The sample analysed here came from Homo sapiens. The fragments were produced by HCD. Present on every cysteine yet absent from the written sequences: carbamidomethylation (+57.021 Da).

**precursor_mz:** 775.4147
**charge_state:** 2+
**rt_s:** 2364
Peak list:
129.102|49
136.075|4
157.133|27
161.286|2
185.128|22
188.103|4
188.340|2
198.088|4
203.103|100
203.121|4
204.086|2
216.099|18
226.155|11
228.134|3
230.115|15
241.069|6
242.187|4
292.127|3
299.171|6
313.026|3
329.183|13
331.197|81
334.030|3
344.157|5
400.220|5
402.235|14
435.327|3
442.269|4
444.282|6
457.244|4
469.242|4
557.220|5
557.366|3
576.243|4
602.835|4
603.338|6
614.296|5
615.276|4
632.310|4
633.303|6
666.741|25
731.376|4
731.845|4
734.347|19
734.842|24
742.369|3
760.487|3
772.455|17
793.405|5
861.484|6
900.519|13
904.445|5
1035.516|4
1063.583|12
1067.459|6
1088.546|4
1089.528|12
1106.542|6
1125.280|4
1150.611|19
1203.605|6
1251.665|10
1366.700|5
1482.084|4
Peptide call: ALNTSYQSQLIKPS
How sure: 99%
Lower-ranked matches: none found
Mods: none
Elemental formula: C68H112N18O23
Calculated monoisotopic mass: 1548.8148 Da
Precursor mass error: +0.0 ppm
Matched intensity: 63%
Cleavages seen: 10 of 13
Residues the ladder does not order: A1-L2, S8-Q9, P13-S14
Fragment annotation:
ion	m/z
y2	203.10
y3	331.20
a2	157.13
b2	185.13
y10	1150.61
NT internal	216.10
y7	772.46
LNT internal	329.18
y8	900.52
y9	1063.58
b10-NH3	1089.53
KP internal	226.16
y11	1251.67
b3	299.17
b10	1106.54
y4	444.28
QSQ internal	344.16
b4	400.22
b6-H2O	632.31
b10-H2O	1088.55
b5-H2O	469.24
IK internal	242.19
y13-NH3²⁺	731.38
NT-CO internal	188.10
QSQL internal	457.24
SQLI internal	442.27
NT-H2O internal	198.09
imm(Y)	136.08
LN internal	228.13
y5	557.37
YQ internal	292.13